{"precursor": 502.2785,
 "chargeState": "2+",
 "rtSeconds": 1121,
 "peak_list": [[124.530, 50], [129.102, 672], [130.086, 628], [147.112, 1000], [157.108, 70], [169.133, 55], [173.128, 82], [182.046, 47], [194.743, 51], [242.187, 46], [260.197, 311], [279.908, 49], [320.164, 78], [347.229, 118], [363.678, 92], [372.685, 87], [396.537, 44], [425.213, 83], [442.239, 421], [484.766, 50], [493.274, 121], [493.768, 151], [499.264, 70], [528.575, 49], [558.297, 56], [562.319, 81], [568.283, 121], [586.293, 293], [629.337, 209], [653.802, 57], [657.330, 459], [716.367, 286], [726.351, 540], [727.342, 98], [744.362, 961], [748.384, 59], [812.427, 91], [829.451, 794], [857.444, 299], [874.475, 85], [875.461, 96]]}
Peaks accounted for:
- y1, 147.112
- b8, 744.362
- a9, 829.451
- y1-18, 129.102
- y1-17, 130.086
- b8-18, 726.351
- b7, 657.330
- b4, 442.239
- y2, 260.197
- b9, 857.444
- b6, 586.293
- a8, 716.367
- a7, 629.337
- p-17^2+, 493.768
- p-18^2+, 493.274
- b6-18, 568.283
- y3, 347.229
- b8-17, 727.342
- b8-18^2+, 363.678
- b8^2+, 372.685
- b4-17, 425.213
- y6, 562.319
- b7-18^2+, 320.164
- b5, 499.264
- y8, 748.384
- a6, 558.297
- y2-18, 242.187
Hits:
* RVADGSASLK 99%
Molecular formula: C41H74N14O15 | Theoretical neutral mass: 1002.5458 Da | Error: -3.3 ppm | Intensity explained: 90% | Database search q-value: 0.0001 | From protein: Uncharacterized protein (AXG93_3040s1360, A0A176VZT5) | Position in protein: 352-361

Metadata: The sample was taken from Marchantia polymorpha. Enzyme used for proteolysis: trypsin. Note that the data were acquired on Orbitrap Exploris 480 with HCD fragmentation.